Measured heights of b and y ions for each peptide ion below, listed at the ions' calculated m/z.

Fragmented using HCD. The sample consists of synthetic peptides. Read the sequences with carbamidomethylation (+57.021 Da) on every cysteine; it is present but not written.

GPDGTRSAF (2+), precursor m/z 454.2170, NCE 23
155.081 270 b2+
166.086 190 y1+
237.123 20 y2+
270.108 90 b3+
324.155 10 y3+
327.130 30 b4+
371.678 170 b8++
377.180 50 y7++
425.706 559 y8++
480.257 30 y4+
581.304 100 y5+
584.279 30 b6+
638.326 170 y6+
671.311 20 b7+
742.348 180 b8+
753.353 999 y7+

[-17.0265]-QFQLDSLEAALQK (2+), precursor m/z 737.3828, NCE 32
147.113 70 y1+
259.108 170 b2+
275.171 100 y2+
387.166 999 b3+
388.255 160 y3+
459.293 130 y4+
500.250 110 b4+
530.330 160 y5+
615.277 70 b5+
659.372 200 y6+
702.309 70 b6+
772.456 120 y7+
859.488 260 y8+
944.436 20 b8+
974.515 390 y9+
1015.473 10 b9+
1087.599 140 y10+

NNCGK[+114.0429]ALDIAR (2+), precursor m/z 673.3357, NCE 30
175.119 190 y1+
229.093 270 b2+
246.156 250 y2+
359.240 300 y3+
389.124 180 b3+
446.145 50 b4+
474.267 420 y4+
559.293 460 y9++
587.351 430 y5+
616.314 649 y10++
658.388 999 y6+
688.283 70 b5+
900.526 160 y7+
957.548 769 y8+
1100.515 60 b9+
1117.578 440 y9+